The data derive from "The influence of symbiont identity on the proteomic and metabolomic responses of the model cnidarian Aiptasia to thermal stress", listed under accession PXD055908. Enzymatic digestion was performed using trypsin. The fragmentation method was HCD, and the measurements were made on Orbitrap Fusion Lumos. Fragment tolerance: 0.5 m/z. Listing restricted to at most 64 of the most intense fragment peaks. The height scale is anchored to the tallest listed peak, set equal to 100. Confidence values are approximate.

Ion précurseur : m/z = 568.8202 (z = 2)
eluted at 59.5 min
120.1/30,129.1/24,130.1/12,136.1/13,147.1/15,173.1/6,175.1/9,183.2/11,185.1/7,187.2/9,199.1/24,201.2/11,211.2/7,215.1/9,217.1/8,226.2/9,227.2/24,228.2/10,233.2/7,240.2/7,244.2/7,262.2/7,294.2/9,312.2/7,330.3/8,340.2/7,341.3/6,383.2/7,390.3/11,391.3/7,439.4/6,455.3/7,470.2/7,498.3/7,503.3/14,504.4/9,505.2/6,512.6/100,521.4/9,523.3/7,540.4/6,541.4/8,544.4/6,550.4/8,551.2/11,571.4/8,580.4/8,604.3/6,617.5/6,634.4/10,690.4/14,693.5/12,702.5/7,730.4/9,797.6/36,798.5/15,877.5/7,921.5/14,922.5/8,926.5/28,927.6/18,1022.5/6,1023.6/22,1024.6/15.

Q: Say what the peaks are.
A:
ion	m/z
imm(F)	120.1
y1-H2O	129.1
imm(Y)	136.1
y1	147.1
a2	183.2
b2	211.2
y2	294.2
a3	312.2
b3	340.2
y3-NH3	390.3
b4	503.3
y8++	512.6
y4	521.4
y5-NH3	617.5
y5	634.4
a6	702.5
b6	730.4
y6	797.6
y6 iso1	798.5
y7	926.5
y7 iso1	927.6
y8	1023.6
y8 iso1	1024.6

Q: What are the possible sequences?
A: IPEYINLFK (confidence 0.99)

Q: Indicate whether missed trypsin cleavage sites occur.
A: There are none.